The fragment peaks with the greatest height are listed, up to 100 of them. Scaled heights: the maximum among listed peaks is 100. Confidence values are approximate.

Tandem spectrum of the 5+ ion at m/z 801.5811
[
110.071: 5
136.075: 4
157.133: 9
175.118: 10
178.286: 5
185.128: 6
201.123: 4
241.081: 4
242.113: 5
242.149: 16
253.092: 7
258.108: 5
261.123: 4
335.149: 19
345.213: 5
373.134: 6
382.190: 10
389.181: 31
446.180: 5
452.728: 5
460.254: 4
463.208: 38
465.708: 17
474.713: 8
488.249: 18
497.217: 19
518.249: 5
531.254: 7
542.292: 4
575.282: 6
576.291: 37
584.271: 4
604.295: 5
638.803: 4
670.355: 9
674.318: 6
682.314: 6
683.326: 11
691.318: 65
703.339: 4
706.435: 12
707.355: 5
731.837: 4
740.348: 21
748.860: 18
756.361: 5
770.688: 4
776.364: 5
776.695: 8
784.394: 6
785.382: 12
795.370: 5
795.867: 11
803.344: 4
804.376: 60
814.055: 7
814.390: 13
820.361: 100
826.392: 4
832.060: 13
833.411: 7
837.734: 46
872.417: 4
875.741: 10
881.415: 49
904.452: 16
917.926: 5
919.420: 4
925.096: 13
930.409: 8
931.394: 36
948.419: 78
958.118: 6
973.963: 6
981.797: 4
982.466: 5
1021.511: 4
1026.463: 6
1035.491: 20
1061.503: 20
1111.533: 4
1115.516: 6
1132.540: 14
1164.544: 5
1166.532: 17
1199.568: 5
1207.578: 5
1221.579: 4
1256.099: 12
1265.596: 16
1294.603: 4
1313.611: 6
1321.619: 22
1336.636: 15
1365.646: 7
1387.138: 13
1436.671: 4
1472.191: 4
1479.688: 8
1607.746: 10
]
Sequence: LMHDPLKGEGESANQPEIDQHLAMMVALQEDIQC[+57.0215]R
Reliability: 0.99
Modified residues: carbamidomethylation on C34
Elemental formula: C167H271N49O57S4
Mass error: -0.1 ppm
Bonds covered: 24 of 34
Source protein: Dual E2 ubiquitin-conjugating enzyme/E3 ubiquitin-protein ligase BIRC6 (BIRC6, Q9NR09)
Residues: 1893-1927
Protein's organism: Homo sapiens
Order taken from the database: L1-H3, P5-L6, K7-E9, G10-E11, P16-I18, D19-H21
Interpreted peaks:
mz,ion
110.071,imm(H)
157.133,internal-LA-CO
175.118,y1
185.128,internal-LA
242.149,internal-LQ
253.092,internal-HD
258.108,internal-QE
335.149,y2
373.134,internal-QED
382.190,b3
446.180,y3-NH3
463.208,y3
465.708,y7-H2O(2+)
474.713,y7(2+)
497.217,b4
531.254,y8(2+)
576.291,y4
604.295,b11(2+)
638.803,b12-H2O(2+)
674.318,b13-H2O(2+)
683.326,b13(2+)
691.318,y5
707.355,b6
731.837,b14-NH3(2+)
740.348,b14(2+)
776.364,b21(3+)
776.695,b21(3+) 13C
795.370,b15-H2O(2+)
795.867,b15-NH3(2+)
804.376,b15(2+)
814.055,b22(3+)
814.390,b22(3+) 13C
820.361,y6
837.734,b23(3+)
881.415,b24(3+)
925.096,b25(3+)
930.409,y7-H2O
931.394,y7-NH3
948.419,y7
958.118,b26(3+)
973.963,b18(2+)
981.797,b27(3+)
1021.511,b9
1061.503,y8
1115.516,y9-NH3
1132.540,y9
1207.578,b11
1256.099,b23(2+)
1294.603,b12
1321.619,b24(2+)
1365.646,b13
1387.138,b25(2+)
1436.671,b26(2+)
1472.191,b27(2+)
1479.688,b14
1607.746,b15

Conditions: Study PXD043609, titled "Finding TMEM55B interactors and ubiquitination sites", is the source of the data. Sample organism: Homo sapiens. Conditions of this sample: strain: U2OS; material: cells; genotype: overexpression of TMEM55B-GFP; extract: GFP immunoprecipitation, gel bands. Proteolytic enzyme: trypsin. Data were collected with HCD fragmentation on Orbitrap Fusion Lumos.